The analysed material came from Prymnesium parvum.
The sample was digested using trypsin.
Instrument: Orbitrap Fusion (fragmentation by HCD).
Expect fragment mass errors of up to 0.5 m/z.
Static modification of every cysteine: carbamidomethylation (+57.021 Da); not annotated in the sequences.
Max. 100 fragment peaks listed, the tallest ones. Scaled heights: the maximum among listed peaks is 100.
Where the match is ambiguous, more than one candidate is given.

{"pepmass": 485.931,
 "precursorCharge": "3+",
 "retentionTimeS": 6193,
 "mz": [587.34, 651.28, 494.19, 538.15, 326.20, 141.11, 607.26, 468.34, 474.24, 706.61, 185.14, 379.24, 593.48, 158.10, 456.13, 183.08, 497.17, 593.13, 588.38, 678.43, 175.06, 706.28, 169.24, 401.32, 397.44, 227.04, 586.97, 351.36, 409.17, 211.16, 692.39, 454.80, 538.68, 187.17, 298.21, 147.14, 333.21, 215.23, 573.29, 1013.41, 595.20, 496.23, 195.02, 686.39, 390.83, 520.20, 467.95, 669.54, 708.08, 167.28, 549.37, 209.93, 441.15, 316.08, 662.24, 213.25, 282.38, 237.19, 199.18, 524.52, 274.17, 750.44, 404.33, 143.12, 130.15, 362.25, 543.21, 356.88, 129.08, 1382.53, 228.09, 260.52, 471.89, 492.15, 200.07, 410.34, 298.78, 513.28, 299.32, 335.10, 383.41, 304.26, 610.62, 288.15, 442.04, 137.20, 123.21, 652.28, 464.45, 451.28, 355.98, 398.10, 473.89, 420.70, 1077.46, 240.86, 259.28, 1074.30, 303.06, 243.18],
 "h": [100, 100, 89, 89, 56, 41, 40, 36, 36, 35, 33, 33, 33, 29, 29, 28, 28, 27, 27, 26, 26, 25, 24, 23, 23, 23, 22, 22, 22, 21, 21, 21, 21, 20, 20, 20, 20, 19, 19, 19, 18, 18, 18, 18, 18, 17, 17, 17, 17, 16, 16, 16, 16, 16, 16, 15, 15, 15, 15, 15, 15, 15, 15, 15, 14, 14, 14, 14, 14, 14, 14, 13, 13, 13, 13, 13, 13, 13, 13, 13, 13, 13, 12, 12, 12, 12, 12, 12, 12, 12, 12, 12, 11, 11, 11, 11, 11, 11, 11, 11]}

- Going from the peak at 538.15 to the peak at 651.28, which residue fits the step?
  The observed gap, 113.13, agrees with the residue mass of leucine or isoleucine (L/I), 113.08.

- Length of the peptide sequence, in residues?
  Number of residues: 13.

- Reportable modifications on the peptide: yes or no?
  Yes, it bears oxidation on M11.

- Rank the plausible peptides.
  LPPALDVVLEM(ox)SR
Certainty: very strong, 99%
Alternatives: none in contention

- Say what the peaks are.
  y(1) 175.06, a(2) 183.08, b(2) 211.16, b(6)^2 304.26, y(5)^2 326.20, b(4) 379.24, y(3) 409.17, b(5)-H2O 474.24, y(4)-H2O 520.20, b(10)^2 524.52, y(4) 538.15, b(6) 607.26, y(5) 651.28, y(5) iso1 652.28, b(7) 706.28, y(9) 1077.46